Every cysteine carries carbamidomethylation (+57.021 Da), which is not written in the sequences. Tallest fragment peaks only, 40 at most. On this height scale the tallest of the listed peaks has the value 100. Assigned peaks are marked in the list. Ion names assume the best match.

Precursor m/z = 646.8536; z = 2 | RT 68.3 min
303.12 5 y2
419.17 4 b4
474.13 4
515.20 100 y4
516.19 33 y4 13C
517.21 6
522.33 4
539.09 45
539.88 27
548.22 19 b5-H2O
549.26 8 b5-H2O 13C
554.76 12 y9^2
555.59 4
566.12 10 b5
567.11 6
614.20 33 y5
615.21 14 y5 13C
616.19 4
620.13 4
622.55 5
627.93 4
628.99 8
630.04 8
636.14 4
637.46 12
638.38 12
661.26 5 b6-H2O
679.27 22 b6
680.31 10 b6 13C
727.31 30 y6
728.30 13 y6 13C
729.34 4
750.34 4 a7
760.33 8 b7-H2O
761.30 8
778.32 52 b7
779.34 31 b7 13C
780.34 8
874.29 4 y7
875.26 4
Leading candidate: AIFSFIVPDQR (confidence 0.99)
Modified residues: none
Elemental formula: C61H93N15O16
Bond coverage: 6 of 10
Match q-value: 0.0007

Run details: Proteins were cut into peptides with trypsin. Frag. method: CID. The fragment scans are low resolution (about ±0.5 m/z).